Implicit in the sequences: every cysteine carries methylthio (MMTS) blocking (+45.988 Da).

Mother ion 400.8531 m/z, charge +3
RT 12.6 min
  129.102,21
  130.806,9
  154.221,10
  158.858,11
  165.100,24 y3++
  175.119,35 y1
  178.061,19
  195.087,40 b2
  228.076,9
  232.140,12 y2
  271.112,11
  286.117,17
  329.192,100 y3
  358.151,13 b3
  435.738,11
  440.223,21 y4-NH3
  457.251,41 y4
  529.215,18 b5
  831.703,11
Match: GHYGNSQQPGR
ID confidence: firm, 99%
Elemental formula: C49H73N19O17
Calculated monoisotopic mass: 1199.5432 Da
Share of listed intensity explained: 70%
Cleavages seen: 7 of 10
Taxon: Marchantia polymorpha
Order not fixed by the main ion series: G1-H2, G4-N5, S6-Q7

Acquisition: organism=Marchantia polymorpha. The digest was prepared with trypsin. The instrument was Orbitrap Exploris 480, and the fragmentation method was HCD.